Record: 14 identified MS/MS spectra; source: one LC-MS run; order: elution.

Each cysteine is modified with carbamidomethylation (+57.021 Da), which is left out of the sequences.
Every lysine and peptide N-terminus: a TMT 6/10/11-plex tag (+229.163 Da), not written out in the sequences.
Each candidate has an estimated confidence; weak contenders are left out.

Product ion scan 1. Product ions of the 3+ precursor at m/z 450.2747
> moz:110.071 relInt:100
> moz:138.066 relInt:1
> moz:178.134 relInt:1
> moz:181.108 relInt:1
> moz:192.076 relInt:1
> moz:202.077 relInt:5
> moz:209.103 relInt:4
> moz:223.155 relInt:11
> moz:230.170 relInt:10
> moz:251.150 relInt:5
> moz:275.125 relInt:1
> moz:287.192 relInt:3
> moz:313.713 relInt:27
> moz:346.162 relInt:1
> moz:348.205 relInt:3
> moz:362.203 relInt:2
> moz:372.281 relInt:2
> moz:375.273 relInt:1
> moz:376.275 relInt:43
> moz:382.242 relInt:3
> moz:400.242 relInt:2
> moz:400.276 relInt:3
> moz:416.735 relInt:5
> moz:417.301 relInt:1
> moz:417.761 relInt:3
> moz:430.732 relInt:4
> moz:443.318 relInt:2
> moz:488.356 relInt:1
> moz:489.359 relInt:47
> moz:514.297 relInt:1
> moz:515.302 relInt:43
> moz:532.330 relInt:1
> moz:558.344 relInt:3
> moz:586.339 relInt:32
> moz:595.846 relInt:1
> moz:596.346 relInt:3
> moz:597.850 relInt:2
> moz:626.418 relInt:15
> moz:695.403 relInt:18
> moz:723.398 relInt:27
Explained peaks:
- imm. H, 110.07
- y2, 489.36
- y1, 376.28
- b3, 515.30
- b4, 586.34
- b5, 723.40
- y3^2, 313.71
- a5, 695.40
- y3, 626.42
- int(HI-CO), 223.16
- whole tag, 230.17
- int(HI), 251.15
- b6^2, 430.73
- int(AH), 209.10
- b2, 400.28
- y4^2, 382.24
- a4, 558.34
- y5^2, 417.76
- b1, 287.19
- b5^2, 362.20
- a2, 372.28
- int(AH-CO), 181.11
- int(AHH), 346.16
- int(HH), 275.13
Assignment: GIDAHHIK
Estimated probability: 0.99
Explained intensity: 93%
Protein: Spore protein YkvP/CgeB glycosyl transferase-like domain-containing protein (EU348_01750, A0A411DHW5)
Location: 25-32
Measured neutral mass: 1347.802 Da

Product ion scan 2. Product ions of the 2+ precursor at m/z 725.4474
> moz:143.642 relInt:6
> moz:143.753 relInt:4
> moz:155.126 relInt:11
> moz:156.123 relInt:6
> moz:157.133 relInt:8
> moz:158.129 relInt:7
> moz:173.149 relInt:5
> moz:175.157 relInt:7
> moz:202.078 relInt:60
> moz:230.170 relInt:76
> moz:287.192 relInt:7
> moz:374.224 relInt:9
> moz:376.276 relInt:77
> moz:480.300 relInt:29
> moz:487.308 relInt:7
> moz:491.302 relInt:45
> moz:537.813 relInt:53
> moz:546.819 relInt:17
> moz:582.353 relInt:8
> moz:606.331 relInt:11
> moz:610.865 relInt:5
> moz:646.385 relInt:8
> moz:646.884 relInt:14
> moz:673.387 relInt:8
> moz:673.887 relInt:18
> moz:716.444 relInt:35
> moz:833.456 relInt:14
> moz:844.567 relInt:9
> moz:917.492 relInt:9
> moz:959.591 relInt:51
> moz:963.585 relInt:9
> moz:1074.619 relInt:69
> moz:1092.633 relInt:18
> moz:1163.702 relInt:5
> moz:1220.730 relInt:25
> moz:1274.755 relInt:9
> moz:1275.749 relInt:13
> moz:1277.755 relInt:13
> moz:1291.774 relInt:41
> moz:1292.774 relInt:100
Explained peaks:
- y1, 376.28
- whole tag, 230.17
- b6, 1074.62
- b6^2, 537.81
- b5, 959.59
- y2, 491.30
- prec-H2O^2, 716.44
- b5^2, 480.30
- y3, 606.33
- b4, 844.57
- b2, 374.22
- y4, 963.59
- y6^2, 582.35
- b3, 487.31
- b1, 287.19
- y6, 1163.70
Assignment: GSLKDDK
Estimated probability: 0.99
Explained intensity: 54%
Measured neutral mass: 1448.880 Da

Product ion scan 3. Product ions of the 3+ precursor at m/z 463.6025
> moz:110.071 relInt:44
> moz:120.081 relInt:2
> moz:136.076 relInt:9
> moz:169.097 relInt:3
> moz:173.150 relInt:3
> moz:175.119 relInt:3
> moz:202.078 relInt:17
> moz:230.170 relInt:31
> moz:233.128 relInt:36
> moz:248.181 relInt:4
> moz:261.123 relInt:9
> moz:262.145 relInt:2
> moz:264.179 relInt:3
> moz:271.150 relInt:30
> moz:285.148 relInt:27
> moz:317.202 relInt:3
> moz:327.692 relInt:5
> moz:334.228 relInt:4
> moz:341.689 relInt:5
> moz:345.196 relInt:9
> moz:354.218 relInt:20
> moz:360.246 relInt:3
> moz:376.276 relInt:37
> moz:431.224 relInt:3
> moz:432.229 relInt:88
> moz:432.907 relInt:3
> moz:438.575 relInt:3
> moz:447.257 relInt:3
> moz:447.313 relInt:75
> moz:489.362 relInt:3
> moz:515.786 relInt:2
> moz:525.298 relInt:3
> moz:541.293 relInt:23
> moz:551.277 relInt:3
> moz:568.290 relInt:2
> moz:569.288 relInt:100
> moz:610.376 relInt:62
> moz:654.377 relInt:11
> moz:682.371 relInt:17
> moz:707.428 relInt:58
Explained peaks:
- b3, 569.29
- b2, 432.23
- y2, 447.31
- y3, 610.38
- y4, 707.43
- imm. H, 110.07
- y1, 376.28
- int(PY-CO), 233.13
- whole tag, 230.17
- b3^2, 285.15
- a3, 541.29
- y4^2, 354.22
- b4, 682.37
- a4, 654.38
- int(PY), 261.12
- imm. Y, 136.08
- b4^2, 341.69
- b1, 317.20
- b3-H2O, 551.28
Assignment: SDHLPYAK
Estimated probability: 0.99
Explained intensity: 86%
Measured neutral mass: 1387.786 Da

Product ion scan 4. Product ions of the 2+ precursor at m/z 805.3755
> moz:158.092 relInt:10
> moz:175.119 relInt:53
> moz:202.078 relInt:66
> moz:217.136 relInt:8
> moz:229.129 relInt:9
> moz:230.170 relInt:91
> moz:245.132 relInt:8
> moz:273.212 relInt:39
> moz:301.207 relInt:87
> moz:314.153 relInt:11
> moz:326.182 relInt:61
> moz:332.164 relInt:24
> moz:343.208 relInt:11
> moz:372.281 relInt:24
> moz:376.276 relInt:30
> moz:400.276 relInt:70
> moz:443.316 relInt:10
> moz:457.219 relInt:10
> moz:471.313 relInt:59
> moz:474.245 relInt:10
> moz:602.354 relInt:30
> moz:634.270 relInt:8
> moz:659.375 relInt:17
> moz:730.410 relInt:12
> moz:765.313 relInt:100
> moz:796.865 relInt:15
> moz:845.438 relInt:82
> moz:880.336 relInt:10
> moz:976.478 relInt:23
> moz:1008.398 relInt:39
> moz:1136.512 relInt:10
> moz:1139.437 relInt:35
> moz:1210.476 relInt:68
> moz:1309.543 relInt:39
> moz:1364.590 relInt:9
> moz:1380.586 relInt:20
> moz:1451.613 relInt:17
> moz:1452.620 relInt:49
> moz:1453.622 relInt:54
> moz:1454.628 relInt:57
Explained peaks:
- y6, 765.31
- whole tag, 230.17
- b1, 301.21
- b7, 845.44
- b2, 400.28
- y11, 1210.48
- b3, 471.31
- y1, 175.12
- y9, 1008.40
- y12, 1309.54
- a1, 273.21
- y10, 1139.44
- b4, 602.35
- a2, 372.28
- b8, 976.48
- b5, 659.38
- prec-NH3^2, 796.87
- b6, 730.41
- y7, 880.34
- y1-NH3, 158.09
- y4, 474.25
- y4-NH3, 457.22
- b9, 1136.51
- a3, 443.32
- b11, 1364.59
- y2-NH3, 229.13
- y5, 634.27
Assignment: AVAMGADMCNNAR
Estimated probability: 0.99
Explained intensity: 70%
Protein: Glutamate synthase (AOB46_16215, A0A0N1KRS4)
Location: 392-404
Measured neutral mass: 1608.736 Da

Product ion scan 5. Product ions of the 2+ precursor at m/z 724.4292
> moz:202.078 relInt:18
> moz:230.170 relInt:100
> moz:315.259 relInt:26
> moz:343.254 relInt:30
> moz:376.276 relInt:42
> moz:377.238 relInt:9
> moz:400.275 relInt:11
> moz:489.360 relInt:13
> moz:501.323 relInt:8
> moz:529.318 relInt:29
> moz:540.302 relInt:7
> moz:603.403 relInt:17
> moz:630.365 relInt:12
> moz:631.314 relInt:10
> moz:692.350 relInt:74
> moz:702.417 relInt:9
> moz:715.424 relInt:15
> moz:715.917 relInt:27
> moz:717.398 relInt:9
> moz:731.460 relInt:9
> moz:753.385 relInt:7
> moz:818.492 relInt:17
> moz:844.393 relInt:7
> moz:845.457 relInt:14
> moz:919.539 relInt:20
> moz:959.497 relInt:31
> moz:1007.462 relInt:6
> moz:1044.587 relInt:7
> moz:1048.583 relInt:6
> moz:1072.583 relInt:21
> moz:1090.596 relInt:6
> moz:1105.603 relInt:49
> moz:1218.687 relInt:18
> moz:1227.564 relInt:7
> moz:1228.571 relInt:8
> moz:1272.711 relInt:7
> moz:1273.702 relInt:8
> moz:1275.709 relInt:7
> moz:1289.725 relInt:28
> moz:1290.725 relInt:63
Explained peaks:
- whole tag, 230.17
- y8, 1105.60
- y1, 376.28
- b7, 959.50
- b1, 343.25
- b3, 529.32
- prec-NH3^2, 715.92
- a1, 315.26
- b8, 1072.58
- y6, 919.54
- y5, 818.49
- y3, 603.40
- prec-H2O^2, 715.42
- b6, 845.46
- y2, 489.36
- b4, 630.37
- b2, 400.28
- b5, 717.40
- y4, 731.46
- a3, 501.32
- a8, 1044.59
- y7, 1048.58
Assignment: IGETSQNIK
Estimated probability: 0.99
Explained intensity: 63%
Measured neutral mass: 1446.844 Da

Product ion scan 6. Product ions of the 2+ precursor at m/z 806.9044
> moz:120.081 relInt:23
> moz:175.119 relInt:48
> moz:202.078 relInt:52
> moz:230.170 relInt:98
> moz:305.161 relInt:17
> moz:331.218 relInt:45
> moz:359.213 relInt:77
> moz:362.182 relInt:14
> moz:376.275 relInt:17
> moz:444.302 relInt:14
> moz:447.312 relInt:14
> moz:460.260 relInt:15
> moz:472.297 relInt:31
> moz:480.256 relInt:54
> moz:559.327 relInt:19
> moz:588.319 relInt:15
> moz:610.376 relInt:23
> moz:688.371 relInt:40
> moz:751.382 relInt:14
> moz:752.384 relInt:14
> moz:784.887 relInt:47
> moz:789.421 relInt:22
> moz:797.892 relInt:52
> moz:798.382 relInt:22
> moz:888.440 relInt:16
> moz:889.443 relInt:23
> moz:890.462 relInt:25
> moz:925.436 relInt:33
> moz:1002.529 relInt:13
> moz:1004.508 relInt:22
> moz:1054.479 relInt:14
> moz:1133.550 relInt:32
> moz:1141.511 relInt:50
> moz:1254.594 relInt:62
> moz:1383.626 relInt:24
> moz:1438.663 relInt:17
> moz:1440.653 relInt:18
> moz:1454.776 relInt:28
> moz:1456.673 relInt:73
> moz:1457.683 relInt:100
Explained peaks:
- whole tag, 230.17
- b1, 359.21
- y11, 1254.59
- y4, 480.26
- prec-H2O^2, 797.89
- y10, 1141.51
- y1, 175.12
- a1, 331.22
- b4, 688.37
- y8, 925.44
- b8, 1133.55
- b2, 472.30
- b6, 890.46
- imm. F, 120.08
- b5, 789.42
- b7, 1004.51
- b3, 559.33
- y2-NH3, 305.16
- y3-NH3, 362.18
- y9, 1054.48
- a2, 444.30
Assignment: ELSETTNETGFR
Estimated probability: 0.99
Explained intensity: 59%
Protein: GNAT family N-acetyltransferase (EU348_10545, A0A411DMJ9)
Location: 115-126
Measured neutral mass: 1611.794 Da

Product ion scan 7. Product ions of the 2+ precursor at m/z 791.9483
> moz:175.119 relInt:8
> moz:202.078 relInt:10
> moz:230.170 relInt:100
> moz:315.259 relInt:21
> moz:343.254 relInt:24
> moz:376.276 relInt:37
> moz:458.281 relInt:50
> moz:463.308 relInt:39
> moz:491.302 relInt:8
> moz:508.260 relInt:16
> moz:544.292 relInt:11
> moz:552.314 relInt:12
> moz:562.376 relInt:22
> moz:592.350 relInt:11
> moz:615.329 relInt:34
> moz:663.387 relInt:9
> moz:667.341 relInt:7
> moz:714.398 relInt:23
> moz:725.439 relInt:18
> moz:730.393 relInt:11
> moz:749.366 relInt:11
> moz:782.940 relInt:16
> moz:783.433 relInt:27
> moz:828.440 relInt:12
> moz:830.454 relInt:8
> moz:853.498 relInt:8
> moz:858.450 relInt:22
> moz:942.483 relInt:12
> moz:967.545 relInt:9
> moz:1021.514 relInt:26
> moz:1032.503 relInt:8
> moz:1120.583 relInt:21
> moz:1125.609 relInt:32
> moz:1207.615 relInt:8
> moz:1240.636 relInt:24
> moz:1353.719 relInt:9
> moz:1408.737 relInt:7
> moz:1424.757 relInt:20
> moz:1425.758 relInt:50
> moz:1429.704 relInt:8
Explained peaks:
- whole tag, 230.17
- b2, 458.28
- y2, 463.31
- y1, 376.28
- y8, 1125.61
- prec-NH3^2, 783.43
- b7, 1021.51
- b1, 343.25
- y9, 1240.64
- b6, 858.45
- y3, 562.38
- a1, 315.26
- b8, 1120.58
- y4, 725.44
- prec-H2O^2, 782.94
- b5, 730.39
- y6, 967.55
- y5, 853.50
- b9, 1207.62
- a6, 830.45
Assignment: IDGTNQYVSK
Estimated probability: 0.99
Explained intensity: 65%
Protein: Leucine--tRNA ligase (leuS, A0A0N1KSZ6)
Location: 646-655
Measured neutral mass: 1581.882 Da

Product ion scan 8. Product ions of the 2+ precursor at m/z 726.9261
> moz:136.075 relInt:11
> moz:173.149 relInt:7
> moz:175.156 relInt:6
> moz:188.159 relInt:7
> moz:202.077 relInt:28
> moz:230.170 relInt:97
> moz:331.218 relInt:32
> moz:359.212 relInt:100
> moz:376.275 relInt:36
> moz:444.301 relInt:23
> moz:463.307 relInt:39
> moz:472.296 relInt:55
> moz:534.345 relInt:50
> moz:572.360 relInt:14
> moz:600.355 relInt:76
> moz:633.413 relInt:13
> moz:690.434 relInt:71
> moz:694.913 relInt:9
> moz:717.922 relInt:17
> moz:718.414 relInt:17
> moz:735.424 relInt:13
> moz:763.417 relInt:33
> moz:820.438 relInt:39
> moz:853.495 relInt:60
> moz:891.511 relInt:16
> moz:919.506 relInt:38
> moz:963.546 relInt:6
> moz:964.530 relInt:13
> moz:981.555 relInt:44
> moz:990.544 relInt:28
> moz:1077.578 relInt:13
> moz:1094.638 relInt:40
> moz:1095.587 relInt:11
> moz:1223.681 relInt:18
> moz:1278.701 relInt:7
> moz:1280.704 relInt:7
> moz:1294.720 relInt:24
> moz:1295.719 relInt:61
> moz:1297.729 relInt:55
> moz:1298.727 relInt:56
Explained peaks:
- b1, 359.21
- whole tag, 230.17
- b3, 600.36
- y5, 690.43
- y6, 853.50
- b2, 472.30
- y3, 534.35
- y7, 981.56
- y8, 1094.64
- y2, 463.31
- b5, 820.44
- b6, 919.51
- y1, 376.28
- b4, 763.42
- a1, 331.22
- b7, 990.54
- a2, 444.30
- prec-NH3^2, 718.41
- prec-H2O^2, 717.92
- a6, 891.51
- a3, 572.36
- b8, 1077.58
- a4, 735.42
- y4, 633.41
- y7-NH3, 964.53
- imm. Y, 136.08
- y7-H2O, 963.55
Assignment: EIQYGVASK
Estimated probability: 0.99
Explained intensity: 77%
Measured neutral mass: 1451.838 Da

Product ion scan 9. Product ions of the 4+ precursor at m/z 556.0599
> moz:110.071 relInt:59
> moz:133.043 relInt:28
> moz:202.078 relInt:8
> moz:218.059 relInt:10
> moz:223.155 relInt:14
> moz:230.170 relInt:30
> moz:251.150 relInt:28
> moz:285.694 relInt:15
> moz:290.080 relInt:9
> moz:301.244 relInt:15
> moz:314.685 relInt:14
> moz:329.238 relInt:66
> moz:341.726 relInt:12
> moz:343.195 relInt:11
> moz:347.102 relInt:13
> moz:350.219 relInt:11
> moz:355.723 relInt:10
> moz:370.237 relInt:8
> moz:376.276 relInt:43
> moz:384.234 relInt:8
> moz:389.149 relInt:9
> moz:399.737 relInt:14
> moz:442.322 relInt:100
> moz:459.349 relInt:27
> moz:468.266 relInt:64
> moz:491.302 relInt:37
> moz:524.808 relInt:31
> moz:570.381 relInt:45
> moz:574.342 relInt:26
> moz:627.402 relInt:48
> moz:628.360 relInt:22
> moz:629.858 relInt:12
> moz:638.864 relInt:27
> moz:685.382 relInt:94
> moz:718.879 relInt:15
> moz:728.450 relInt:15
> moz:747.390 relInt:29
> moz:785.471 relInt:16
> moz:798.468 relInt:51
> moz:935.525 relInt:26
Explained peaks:
- b2, 442.32
- y4, 685.38
- b1, 329.24
- y6^2, 468.27
- imm. H, 110.07
- y5, 798.47
- b4, 627.40
- b3, 570.38
- y1, 376.28
- y2, 491.30
- y7^2, 524.81
- whole tag, 230.17
- y11^2, 747.39
- int(IH), 251.15
- imm. C(cam), 133.04
- y9^2, 638.86
- y6, 935.53
- y8^2, 574.34
- y3, 628.36
- b6, 785.47
- b5, 728.45
- y10^2, 718.88
- a1, 301.24
- y5^2, 399.74
- y3^2, 314.69
- int(IH-CO), 223.16
- int(GCE), 347.10
- y9-H2O^2, 629.86
- int(VIH), 350.22
- y4^2, 343.20
- int(GC), 218.06
- int(CE), 290.08
- int(CEV), 389.15
Assignment: VIQGTGCEVIHLGHDK
Estimated probability: 0.99
Explained intensity: 92%
Measured neutral mass: 2220.210 Da

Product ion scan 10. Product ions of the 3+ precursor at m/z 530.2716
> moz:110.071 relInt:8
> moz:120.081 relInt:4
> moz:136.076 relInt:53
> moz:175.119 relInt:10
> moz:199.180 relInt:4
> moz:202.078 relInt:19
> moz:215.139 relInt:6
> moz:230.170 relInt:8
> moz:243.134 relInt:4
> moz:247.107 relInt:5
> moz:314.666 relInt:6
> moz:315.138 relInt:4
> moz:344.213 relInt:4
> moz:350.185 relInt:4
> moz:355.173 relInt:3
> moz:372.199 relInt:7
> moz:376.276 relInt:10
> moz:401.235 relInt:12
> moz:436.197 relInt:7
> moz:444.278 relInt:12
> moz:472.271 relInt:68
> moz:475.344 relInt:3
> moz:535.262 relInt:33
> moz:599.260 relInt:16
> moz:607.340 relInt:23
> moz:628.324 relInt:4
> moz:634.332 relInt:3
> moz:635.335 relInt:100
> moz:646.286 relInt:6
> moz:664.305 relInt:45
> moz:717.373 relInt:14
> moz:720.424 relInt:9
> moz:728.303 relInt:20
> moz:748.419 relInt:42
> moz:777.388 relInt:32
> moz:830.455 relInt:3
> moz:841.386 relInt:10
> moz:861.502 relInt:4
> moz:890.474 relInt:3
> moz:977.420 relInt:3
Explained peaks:
- b4, 635.34
- b3, 472.27
- imm. Y, 136.08
- y5-CH4SO, 664.31
- b5, 748.42
- y4-CH4SO, 535.26
- y6-CH4SO, 777.39
- a4, 607.34
- y5, 728.30
- y4, 599.26
- a3, 444.28
- b2, 401.24
- y1, 175.12
- y6, 841.39
- a5, 720.42
- whole tag, 230.17
- y3-CH4SO, 372.20
- y3, 436.20
- int(LE-CO), 215.14
- b6, 861.50
- b1, 344.21
- int(LE), 243.13
- y7-CH4SO, 890.47
Assignment: NGAYLLEYNM(+15.99)R
Estimated probability: 0.99
Explained intensity: 84%
Protein: Phosphoribosylamine--glycine ligase (purD, A0A4U8VSZ9)
Location: 275-285
Measured neutral mass: 1587.793 Da

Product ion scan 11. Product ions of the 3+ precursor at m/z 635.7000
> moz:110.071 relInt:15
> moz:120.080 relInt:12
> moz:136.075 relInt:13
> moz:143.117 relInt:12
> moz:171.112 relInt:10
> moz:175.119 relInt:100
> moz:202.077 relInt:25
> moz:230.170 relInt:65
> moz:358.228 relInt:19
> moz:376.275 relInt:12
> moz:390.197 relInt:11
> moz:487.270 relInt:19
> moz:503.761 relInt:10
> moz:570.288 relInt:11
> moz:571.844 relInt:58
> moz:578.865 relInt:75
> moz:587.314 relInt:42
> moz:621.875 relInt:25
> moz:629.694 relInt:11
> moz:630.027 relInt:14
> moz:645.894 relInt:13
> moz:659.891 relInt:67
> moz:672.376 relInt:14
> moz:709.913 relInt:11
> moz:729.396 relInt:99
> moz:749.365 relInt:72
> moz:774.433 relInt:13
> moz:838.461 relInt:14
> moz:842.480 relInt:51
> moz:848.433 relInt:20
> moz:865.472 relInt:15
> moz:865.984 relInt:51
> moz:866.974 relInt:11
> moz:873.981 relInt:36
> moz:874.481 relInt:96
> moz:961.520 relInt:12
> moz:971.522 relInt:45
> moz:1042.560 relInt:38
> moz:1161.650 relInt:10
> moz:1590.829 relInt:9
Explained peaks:
- y1, 175.12
- y8^2, 578.87
- b4, 749.37
- b7^2, 659.89
- whole tag, 230.17
- b11^2, 865.98
- y5, 587.31
- b5, 848.43
- b2, 487.27
- b1, 358.23
- prec-NH3^3, 630.03
- y11^2, 774.43
- imm. F, 120.08
- b6, 961.52
- y10^2, 709.91
- y5-NH3, 570.29
- prec-H2O^3, 629.69
Assignment: QEFDVLKPSIDR
Estimated probability: 0.99
Explained intensity: 49%
Measured neutral mass: 1904.078 Da

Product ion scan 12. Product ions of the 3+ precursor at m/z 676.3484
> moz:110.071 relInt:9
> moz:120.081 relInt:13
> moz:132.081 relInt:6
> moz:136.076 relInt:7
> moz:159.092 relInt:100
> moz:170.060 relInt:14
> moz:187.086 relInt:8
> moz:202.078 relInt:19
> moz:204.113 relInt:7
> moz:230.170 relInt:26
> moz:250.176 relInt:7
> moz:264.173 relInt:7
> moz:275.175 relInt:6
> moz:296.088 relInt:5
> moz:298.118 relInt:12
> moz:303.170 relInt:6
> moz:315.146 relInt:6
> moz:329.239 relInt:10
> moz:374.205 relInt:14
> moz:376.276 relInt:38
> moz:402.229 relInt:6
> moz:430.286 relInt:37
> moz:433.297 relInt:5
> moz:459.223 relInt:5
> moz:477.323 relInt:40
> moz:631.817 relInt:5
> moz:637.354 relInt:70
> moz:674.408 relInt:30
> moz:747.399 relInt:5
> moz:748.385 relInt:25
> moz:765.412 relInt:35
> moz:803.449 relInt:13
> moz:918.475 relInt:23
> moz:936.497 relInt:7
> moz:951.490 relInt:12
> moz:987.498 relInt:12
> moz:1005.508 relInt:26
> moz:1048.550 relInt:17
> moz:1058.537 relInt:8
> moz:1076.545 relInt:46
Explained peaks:
- imm. W, 159.09
- y3, 637.35
- b8, 1076.55
- y2, 477.32
- y1, 376.28
- b2, 430.29
- y4, 765.41
- b4, 674.41
- whole tag, 230.17
- b7, 1005.51
- y4-NH3, 748.39
- b6, 918.48
- a8, 1048.55
- y4-H2O^2, 374.21
- b5, 803.45
- imm. F, 120.08
- y5, 951.49
- b7-H2O, 987.50
- b1, 329.24
- b8-H2O, 1058.54
- int(WQ), 315.15
- y4-H2O, 747.40
Assignment: VTPFEDSAWQCTK
Estimated probability: 0.99
Explained intensity: 81%
Measured neutral mass: 2026.023 Da

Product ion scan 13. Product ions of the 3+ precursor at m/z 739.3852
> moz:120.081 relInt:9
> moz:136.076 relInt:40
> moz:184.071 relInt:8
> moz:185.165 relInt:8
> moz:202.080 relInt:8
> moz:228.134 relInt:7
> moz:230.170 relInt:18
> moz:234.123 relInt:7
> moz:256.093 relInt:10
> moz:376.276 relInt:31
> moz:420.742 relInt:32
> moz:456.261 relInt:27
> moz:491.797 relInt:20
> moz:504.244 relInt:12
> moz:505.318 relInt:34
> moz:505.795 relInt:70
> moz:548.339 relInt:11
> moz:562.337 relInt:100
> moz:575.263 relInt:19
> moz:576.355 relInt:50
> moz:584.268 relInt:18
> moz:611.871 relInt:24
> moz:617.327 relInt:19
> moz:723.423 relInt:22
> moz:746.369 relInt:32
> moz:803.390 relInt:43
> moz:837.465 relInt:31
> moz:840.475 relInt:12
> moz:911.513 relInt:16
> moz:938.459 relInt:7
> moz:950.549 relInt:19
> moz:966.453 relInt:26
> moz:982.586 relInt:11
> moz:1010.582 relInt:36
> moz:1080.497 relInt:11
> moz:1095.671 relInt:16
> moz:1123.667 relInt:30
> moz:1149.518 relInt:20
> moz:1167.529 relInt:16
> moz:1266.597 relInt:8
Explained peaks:
- y3, 576.36
- b5, 803.39
- imm. Y, 136.08
- y2, 505.32
- b4, 746.37
- y1, 376.28
- y5, 837.47
- b6, 966.45
- y4, 723.42
- b8-H2O, 1149.52
- y6, 950.55
- b3, 617.33
- whole tag, 230.17
- b8, 1167.53
- b2, 504.24
- b7, 1080.50
- imm. F, 120.08
- b9, 1266.60
- a6, 938.46
- int(IN), 228.13
Assignment: NCIEGYNSVINFAEK
Estimated probability: 0.99
Explained intensity: 49%
Measured neutral mass: 2215.134 Da

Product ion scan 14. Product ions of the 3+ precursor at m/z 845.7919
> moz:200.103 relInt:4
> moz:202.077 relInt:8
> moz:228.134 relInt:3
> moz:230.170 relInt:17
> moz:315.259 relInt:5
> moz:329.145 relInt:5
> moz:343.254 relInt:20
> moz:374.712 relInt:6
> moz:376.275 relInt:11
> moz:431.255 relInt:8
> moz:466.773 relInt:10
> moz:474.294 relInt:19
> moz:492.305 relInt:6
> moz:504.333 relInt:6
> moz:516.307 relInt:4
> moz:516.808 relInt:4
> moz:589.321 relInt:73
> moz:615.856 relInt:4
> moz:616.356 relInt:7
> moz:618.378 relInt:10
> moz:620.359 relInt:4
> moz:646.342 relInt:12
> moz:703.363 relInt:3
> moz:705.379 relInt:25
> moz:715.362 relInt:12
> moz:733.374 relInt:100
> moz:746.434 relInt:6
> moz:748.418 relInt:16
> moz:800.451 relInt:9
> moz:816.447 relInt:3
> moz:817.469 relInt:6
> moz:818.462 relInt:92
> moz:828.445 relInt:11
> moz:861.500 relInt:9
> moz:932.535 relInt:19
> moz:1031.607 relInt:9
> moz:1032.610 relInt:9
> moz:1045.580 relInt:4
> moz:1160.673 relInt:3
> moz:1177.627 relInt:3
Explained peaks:
- b6, 932.54
- whole tag, 230.17
- b4, 748.42
- y1, 376.28
- y3, 618.38
- b7 13C, 1032.61
- b7, 1031.61
- y5-NH3, 800.45
- b5, 861.50
- y5, 817.47
- y2, 504.33
- y4, 746.43
- y7, 1045.58
- b3, 620.36
Assignment: YLNQLAVQAEMIDAQNQK
Estimated probability: 0.98
Explained intensity: 23%
Measured neutral mass: 2534.354 Da

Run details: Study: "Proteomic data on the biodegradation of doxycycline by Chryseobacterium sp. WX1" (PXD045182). The biological material was derived from Chryseobacterium sp. P567. Sample details: strain: WX1; material: cells; time: 24 h; medium: doxycycline degradation medium. The protein sample was treated with trypsin for digestion. Spectra from Orbitrap Exploris 480, fragmentation method HCD.